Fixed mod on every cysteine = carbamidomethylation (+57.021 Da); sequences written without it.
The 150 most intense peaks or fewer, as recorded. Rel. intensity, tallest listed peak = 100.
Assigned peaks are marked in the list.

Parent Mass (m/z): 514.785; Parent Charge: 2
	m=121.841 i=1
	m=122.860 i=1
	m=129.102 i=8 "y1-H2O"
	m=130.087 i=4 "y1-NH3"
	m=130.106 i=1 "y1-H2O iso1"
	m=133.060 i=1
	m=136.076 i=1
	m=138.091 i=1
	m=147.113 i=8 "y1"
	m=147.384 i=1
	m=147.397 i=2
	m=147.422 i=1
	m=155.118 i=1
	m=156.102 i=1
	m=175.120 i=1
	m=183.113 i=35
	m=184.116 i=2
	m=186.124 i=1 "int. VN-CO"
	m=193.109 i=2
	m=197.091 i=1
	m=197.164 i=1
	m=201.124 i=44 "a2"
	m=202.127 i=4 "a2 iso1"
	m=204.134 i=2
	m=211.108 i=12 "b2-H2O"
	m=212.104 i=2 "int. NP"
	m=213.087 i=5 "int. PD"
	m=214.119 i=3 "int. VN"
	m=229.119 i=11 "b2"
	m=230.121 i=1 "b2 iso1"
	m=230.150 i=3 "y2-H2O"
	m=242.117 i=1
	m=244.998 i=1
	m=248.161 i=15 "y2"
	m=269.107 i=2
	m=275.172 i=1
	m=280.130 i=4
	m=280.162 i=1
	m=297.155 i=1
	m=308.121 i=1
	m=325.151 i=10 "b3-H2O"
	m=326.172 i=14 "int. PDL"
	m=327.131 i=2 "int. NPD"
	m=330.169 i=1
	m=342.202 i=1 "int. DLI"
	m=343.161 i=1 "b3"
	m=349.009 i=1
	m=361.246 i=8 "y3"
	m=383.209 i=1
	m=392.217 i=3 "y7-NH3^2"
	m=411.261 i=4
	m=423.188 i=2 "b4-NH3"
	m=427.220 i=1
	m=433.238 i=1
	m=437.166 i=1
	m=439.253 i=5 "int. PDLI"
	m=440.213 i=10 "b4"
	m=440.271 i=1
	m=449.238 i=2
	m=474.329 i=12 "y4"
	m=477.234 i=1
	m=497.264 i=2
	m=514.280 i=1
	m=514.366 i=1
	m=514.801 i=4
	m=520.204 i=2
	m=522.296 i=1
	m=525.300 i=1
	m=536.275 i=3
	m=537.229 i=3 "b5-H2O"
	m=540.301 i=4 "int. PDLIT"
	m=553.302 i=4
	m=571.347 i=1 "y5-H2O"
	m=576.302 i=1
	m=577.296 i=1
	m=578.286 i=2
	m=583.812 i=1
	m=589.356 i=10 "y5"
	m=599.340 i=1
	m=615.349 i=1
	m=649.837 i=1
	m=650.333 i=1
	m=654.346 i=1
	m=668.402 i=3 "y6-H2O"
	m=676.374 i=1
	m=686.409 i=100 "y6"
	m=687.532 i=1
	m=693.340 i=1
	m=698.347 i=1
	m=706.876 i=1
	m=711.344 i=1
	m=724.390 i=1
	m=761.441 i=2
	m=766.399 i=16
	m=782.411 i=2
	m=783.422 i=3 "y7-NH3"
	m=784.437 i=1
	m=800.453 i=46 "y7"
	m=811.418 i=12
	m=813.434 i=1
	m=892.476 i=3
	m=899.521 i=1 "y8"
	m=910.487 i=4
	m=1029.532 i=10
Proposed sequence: EVNPDLITK (confidence 99%)
Modifications: none

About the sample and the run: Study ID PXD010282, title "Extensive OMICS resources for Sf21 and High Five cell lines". Species in the dataset: Spodoptera frugiperda and Trichoplusia ni. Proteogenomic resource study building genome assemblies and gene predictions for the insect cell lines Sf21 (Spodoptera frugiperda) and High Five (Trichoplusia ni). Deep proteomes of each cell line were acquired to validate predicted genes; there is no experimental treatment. Conditions of this sample: strain: High Five; material: cells; extract: tryptic peptides, high pH reversed-phase prefractionated; method: MaxQuant Andromeda peak list, HCD FTMS. Cleavage enzyme: trypsin. Fragment peaks have been charge-reduced to 1+ wherever their charge could be determined.